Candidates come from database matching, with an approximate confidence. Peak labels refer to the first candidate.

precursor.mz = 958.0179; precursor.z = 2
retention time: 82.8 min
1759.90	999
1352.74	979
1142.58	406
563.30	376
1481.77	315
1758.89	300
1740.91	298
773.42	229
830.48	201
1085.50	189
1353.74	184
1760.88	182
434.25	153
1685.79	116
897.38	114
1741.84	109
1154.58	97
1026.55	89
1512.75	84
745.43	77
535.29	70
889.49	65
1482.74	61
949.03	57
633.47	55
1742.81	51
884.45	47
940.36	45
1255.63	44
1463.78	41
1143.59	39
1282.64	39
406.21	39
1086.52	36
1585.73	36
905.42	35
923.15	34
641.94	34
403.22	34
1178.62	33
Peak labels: 1352.74 y12 | 1142.58 y10 | 563.30 b2 | 1481.77 y13 | 1740.91 b13 | 773.42 b4 | 830.48 b5 | 1085.50 y9 | 1353.74 y12 iso1 | 434.25 b1 | 1741.84 b13 iso1 | 1154.58 b8 | 1026.55 b7 | 1512.75 b11 | 745.43 a4 | 535.29 a2 | 889.49 y7 | 1482.74 y13 iso1 | 949.03 precursor-H2O^2 | 633.47 y5 | 1255.63 y11 | 1463.78 y13-H2O | 1143.59 y10 iso1 | 1282.64 b9 | 406.21 a1 | 1086.52 y9 iso1 | 403.22 y3
Top candidate: (+304.21)-EEPLGPVQQMVLDR
Estimated probability: 99%
Next best: nothing close
Modifications: a TMTpro tag on the N-terminus
Chemical formula: C77[13C]7H140N20[15N]2O26S
Theoretical neutral mass: 1914.0205 Da
Precursor error: +0.4 ppm
Share of listed intensity explained: 68%
Bonds covered: 10 of 13
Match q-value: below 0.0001
Source protein: Oxidoreductase (KY5_6677, A0A291QJS7)
Organism: Streptomyces formicae
Order not shown by the fragments: P6-V7, M10-V11, L12-D13

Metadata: This one is from Streptomyces formicae. Experimental condition: material: whole-cell biomass; medium: SFM agar; time: 5 days growth. The digest was prepared with trypsin. For these measurements the instrument was Orbitrap Eclipse and fragmentation was done by CID. Expect fragment mass errors of up to 0.5 m/z.